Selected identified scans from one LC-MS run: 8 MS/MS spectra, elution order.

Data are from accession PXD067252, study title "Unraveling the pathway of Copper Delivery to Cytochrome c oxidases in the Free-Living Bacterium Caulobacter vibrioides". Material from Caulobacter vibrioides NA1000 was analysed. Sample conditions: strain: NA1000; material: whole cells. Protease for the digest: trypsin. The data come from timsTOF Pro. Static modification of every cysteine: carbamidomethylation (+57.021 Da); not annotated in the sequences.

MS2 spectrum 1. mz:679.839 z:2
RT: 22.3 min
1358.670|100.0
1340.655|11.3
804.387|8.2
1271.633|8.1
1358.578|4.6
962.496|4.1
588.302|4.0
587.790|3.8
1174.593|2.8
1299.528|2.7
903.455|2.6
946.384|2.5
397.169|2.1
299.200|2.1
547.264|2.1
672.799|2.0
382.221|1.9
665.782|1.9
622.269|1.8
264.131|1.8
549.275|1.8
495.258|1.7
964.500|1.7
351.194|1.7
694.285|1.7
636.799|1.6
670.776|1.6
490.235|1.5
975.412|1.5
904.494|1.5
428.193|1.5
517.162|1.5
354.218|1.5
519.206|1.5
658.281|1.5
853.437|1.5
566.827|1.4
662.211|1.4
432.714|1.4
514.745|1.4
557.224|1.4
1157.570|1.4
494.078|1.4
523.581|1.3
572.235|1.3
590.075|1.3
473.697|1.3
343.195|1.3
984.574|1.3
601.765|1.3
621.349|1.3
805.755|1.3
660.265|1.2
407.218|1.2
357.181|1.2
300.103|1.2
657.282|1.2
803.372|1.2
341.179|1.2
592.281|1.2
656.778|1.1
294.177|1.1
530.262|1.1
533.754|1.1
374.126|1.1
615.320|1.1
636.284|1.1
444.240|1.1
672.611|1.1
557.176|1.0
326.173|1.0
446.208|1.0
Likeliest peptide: SPPDPVRDNSFK
Estimated confidence: 0.90
Taxon: Caulobacter vibrioides | Order taken from the database: P3-D4, P5-D8, N9-S10, F11-K12
Peak identities: 1358.67: precursor, 1271.63: y11, 962.50: y8, 587.79: y10 2+, 1174.59: y10, 397.17: b4, 264.13: b3-H2O, 495.26: y4, 432.71: b8 2+, 1157.57: y10-NH3, 592.28: y5-H2O, 294.18: y2, 530.26: y9-H2O 2+

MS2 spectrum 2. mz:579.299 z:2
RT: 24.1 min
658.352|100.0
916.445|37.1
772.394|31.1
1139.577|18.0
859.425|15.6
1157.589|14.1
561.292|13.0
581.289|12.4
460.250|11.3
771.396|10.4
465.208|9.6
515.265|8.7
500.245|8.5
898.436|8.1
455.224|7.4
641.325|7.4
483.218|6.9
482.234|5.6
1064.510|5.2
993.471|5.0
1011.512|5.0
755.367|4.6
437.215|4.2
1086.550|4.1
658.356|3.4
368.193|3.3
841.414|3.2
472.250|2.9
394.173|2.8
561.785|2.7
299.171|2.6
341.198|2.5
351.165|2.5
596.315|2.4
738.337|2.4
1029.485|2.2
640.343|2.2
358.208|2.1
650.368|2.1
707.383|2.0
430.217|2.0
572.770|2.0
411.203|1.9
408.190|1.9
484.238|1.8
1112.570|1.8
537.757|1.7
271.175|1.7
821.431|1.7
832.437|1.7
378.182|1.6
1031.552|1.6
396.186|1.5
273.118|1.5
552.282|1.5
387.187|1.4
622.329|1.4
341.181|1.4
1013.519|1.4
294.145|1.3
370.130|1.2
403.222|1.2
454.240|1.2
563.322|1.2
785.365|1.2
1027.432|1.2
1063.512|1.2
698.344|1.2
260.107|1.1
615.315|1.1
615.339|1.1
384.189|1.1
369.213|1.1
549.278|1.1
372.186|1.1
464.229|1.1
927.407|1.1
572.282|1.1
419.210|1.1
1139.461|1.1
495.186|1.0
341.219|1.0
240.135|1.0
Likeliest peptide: AGLGSNPTGLDR
Estimated confidence: 0.99
Taxon: Caulobacter vibrioides | Order taken from the database: L10-R12
Peak identities: 658.35: y6, 916.45: y9, 772.39: y7, 859.43: y8, 1157.59: precursor, 561.29: y5, 460.25: y4, 515.27: y10 2+, 500.25: b6, 898.44: y9-H2O, 641.33: y6-NH3, 483.22: b6-NH3, 482.23: b6-H2O, 1011.51: y10-H2O, 755.37: b9, 1086.55: y11, 368.19: b5-H2O, 841.41: y8-H2O, 472.25: a6, 299.17: b4, 738.34: b9-NH3, 640.34: y6-H2O, 430.22: y8 2+, 484.24: internal-PTGLD, 271.18: a4, 273.12: y2-NH3, 387.19: internal-TGLD, 698.34: b8, 369.21: internal-PTGL, 372.19: internal-LGSN

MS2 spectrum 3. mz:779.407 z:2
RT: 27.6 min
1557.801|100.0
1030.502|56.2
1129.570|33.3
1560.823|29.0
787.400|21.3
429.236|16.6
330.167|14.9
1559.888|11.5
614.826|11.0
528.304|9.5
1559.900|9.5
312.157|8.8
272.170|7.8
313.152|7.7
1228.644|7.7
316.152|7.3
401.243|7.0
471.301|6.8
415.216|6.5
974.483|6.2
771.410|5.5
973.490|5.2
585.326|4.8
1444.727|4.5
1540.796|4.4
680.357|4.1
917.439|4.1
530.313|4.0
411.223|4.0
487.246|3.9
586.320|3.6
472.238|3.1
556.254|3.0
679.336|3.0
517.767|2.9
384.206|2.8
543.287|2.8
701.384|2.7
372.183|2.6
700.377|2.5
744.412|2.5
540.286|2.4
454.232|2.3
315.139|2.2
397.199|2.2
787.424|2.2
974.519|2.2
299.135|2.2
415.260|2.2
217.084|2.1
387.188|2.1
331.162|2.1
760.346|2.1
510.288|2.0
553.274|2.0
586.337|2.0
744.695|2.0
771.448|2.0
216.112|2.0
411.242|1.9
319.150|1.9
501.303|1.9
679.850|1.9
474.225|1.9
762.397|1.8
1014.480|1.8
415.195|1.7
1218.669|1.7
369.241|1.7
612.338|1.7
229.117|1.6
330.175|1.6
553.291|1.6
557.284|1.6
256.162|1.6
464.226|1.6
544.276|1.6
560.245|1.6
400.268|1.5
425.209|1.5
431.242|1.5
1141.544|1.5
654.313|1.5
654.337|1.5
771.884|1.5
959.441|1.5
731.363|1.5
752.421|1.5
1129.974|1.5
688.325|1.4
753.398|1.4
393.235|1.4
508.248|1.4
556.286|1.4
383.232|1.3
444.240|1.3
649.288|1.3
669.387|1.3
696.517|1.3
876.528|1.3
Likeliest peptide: ISEVVGWSNDAKPR
Estimated confidence: 0.99
Taxon: Caulobacter vibrioides | Order taken from the database: P13-R14
Peak identities: 1557.80: precursor, 1030.50: y9, 1129.57: y10, 787.40: y7, 429.24: b4, 330.17: b3, 614.83: y11 2+, 528.30: b5, 312.16: b3-H2O, 272.17: y2, 1228.64: y11, 316.15: internal-SEV, 401.24: a4, 471.30: y4, 415.22: internal-SEVV, 771.41: b7, 973.49: y8, 585.33: b6, 1444.73: y13, 411.22: b4-H2O, 487.25: y8 2+, 679.34: y12 2+, 700.38: y6, 217.08: internal-SE, 510.29: b5-H2O, 586.34: y5, 229.12: internal-EV, 400.27: y3, 753.40: b7-H2O, 556.29: y10-H2O 2+

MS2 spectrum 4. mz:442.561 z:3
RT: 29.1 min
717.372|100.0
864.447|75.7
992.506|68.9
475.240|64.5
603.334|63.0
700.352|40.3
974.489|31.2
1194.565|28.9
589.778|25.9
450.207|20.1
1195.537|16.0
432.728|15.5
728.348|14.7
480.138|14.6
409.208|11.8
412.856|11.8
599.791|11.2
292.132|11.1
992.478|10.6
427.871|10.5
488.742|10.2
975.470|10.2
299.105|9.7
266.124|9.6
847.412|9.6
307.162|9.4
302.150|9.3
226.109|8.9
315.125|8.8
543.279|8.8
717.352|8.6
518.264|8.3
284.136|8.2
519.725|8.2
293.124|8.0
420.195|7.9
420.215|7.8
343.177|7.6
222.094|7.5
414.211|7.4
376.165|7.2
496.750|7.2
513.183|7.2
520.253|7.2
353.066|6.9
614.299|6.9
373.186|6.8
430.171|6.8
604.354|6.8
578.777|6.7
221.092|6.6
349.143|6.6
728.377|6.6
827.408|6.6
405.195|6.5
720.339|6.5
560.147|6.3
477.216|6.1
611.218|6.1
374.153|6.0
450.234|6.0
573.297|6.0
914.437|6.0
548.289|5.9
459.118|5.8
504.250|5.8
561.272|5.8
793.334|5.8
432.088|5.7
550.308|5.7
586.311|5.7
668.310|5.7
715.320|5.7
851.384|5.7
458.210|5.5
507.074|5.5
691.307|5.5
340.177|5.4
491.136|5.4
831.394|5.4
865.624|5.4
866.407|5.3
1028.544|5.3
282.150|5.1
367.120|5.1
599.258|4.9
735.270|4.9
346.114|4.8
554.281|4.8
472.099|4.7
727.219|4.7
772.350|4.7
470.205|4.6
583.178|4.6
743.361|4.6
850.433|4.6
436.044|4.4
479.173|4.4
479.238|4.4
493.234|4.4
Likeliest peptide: LGYQFNKNWR
Estimated confidence: 0.99
Taxon: Caulobacter vibrioides | Order taken from the database: L1-Y3, N8-R10
Peak identities: 717.37: y5, 864.45: y6, 992.51: y7, 475.24: y3, 603.33: y4, 700.35: y5-NH3, 432.73: y6 2+, 975.47: y7-NH3, 847.41: y6-NH3, 496.75: y7 2+, 221.09: internal-GY, 586.31: y4-NH3, 458.21: y3-NH3

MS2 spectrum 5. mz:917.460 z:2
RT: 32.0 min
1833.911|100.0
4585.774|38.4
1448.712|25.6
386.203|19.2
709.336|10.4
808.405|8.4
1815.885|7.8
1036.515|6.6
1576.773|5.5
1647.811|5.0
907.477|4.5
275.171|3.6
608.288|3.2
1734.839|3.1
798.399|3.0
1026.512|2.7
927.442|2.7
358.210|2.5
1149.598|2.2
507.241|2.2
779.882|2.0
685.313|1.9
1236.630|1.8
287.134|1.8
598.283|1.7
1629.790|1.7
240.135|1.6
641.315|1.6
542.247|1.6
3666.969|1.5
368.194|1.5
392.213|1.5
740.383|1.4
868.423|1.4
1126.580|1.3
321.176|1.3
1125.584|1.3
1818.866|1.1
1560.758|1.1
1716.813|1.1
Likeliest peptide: VSAQPDSLEVVTTDASSK
Estimated confidence: 0.99
Taxon: Caulobacter vibrioides | Order taken from the database: P5-D6, S16-K18
Peak identities: 1833.91: precursor, 1448.71: y14, 386.20: b4, 709.34: y7, 808.41: y8, 1036.52: y10, 1576.77: y15, 1647.81: y16, 907.48: y9, 608.29: y6, 1734.84: y17, 798.40: b8, 1026.51: b10, 927.44: b9, 358.21: a4, 1149.60: y11, 507.24: y5, 779.88: y15-H2O 2+, 685.31: b7, 1236.63: y12, 287.13: internal-SAQ, 598.28: b6, 1629.79: y16-H2O, 240.14: b3-H2O, 641.32: internal-PDSLEV, 542.25: internal-PDSLE, 368.19: b4-H2O, 392.21: y4, 1126.58: b11 isotope, 321.18: y3, 1125.58: b11, 1716.81: y17-H2O

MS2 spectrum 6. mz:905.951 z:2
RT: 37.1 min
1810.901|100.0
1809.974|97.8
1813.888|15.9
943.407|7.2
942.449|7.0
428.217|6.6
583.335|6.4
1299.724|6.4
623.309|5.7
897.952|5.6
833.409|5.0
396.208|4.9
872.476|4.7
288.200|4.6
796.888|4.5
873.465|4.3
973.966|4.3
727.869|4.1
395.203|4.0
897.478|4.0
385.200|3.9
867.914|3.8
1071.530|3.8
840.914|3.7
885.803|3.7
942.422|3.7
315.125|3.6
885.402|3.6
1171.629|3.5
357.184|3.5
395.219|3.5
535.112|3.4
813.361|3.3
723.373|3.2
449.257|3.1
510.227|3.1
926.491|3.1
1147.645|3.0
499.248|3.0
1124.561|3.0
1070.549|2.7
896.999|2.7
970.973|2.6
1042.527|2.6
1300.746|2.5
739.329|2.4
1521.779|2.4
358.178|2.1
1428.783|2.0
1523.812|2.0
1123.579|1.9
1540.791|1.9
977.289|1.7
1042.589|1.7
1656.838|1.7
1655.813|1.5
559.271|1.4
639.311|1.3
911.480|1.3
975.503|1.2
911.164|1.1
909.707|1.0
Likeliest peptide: IDQAEALKGFDLDGYR
Estimated confidence: 0.90
Taxon: Caulobacter vibrioides | Order taken from the database: I1-Q3, E5-K8, F10-D11, G14-R16
Peak identities: 428.22: b4, 623.31: y5, 727.87: y13 2+, 395.20: y3, 942.42: y8, 885.40: y7, 723.37: b7-H2O, 510.23: y4, 926.49: b9

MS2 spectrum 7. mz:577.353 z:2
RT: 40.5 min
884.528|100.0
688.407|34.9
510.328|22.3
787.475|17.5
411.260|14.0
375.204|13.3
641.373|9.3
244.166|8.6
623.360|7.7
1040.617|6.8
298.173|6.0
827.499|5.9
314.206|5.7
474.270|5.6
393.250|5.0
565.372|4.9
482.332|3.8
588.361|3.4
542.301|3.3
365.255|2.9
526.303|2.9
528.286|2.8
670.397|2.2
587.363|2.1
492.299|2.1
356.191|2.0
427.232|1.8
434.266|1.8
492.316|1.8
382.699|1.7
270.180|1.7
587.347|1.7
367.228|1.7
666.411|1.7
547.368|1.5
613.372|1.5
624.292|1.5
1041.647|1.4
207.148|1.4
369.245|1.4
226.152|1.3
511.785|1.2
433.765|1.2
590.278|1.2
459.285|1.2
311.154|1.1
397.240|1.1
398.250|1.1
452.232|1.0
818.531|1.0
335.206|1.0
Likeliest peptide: LGVPVTIVMPK
Estimated confidence: 0.99
Taxon: Caulobacter vibrioides | Order taken from the database: P10-K11
Peak identities: 884.53: y8, 688.41: y6, 510.33: internal-PVTIV, 787.48: y7, 411.26: internal-PVTI, 375.20: y3, 641.37: internal-PVTIVM, 244.17: y2, 1040.62: y10, 314.21: internal-VTI, 474.27: y4, 670.40: y6-H2O, 587.36: y5, 492.30: y9 2+, 270.18: b3, 367.23: b4, 433.77: y8-H2O 2+

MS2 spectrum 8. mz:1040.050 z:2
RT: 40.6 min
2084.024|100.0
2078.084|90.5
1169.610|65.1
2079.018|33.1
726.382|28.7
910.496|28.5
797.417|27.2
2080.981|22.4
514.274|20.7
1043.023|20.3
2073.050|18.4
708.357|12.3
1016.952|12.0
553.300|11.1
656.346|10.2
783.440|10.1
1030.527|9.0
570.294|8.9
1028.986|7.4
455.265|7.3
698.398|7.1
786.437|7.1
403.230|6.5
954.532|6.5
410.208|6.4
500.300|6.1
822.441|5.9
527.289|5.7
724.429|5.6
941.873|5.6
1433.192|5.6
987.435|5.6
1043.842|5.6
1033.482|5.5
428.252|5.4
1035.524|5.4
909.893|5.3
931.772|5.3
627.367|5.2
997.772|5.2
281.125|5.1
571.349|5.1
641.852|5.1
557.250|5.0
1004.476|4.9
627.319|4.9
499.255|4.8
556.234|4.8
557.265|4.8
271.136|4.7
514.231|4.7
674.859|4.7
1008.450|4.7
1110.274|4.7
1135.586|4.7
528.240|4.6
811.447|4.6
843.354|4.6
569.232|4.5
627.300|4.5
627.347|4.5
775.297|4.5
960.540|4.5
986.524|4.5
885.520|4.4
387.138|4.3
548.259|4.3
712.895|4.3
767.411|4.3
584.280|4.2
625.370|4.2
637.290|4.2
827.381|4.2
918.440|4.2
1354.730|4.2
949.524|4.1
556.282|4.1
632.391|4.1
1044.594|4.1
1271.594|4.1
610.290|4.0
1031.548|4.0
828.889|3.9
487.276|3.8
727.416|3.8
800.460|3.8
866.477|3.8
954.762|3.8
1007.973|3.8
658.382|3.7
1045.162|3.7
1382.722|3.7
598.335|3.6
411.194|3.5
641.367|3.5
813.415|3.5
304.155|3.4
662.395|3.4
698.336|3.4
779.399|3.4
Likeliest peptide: VAVDAAQAALPTWSALGPNAR
Estimated confidence: 0.90
Taxon: Caulobacter vibrioides | Order taken from the database: V1-A6, P11-S14, G17-R21
Peak identities: 1169.61: y11, 726.38: b8, 910.50: b10, 797.42: b9, 514.27: y5, 708.36: b8-H2O, 656.35: internal-PTWSAL, 698.40: y7, 527.29: b6, 627.37: y6, 641.85: y12 2+, 712.90: y14 2+, 767.41: y8-H2O, 1031.55: precursor-NH3 2+, 779.40: b9-H2O